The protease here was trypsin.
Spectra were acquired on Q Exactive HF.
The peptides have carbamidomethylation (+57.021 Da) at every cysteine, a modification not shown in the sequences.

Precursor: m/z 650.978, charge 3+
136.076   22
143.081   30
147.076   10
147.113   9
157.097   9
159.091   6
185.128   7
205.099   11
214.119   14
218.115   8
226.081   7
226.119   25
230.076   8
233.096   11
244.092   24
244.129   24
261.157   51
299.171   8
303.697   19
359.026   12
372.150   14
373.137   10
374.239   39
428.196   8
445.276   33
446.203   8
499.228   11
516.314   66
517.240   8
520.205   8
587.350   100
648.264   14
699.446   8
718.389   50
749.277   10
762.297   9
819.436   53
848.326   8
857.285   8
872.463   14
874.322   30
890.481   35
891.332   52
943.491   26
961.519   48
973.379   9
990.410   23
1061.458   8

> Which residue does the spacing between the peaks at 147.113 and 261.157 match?
For a gap of 114.044, the match is asparagine (N), with residue mass 114.043.

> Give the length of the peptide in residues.
19 amino acid residues.

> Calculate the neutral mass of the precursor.
The expression (m/z − 1.00728) × 3 evaluates to 1949.912 Da.

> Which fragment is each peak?
147.113 is y_1 +K, 261.157 is y_2 +N, 374.239 is y_3 +L, 445.276 is y_4 +A, 516.314 is y_5 +A, 587.350 is y_6 +A, 718.389 is y_7 +M, 819.436 is y_8 +T, 890.481 is y_9 +A, 961.519 is y_10 +A, 143.081 is b_2 +AA, 372.150 is b_4 +ND, 648.264 is b_6 +FE, 762.297 is b_7 +N, 891.332 is b_8 +E, 990.410 is b_9 +V, 1061.458 is b_10 +A, 244.129 is y_2-NH3, 872.463 is y_9-H2O, 943.491 is y_10-H2O, 874.322 is b_8-NH3, 973.379 is b_9-NH3, 185.128 is AL internal, 205.099 is TM-CO internal, 214.119 is AAA internal, 226.081 is EN-H2O internal, 230.076 is ND internal, 233.096 is TM internal, 244.092 is EN internal, 299.171 is ALN internal, 373.137 is ENE internal, 520.205 is FENE internal

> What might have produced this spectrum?
AANDFENEVAATMAAALNK, probability 0.99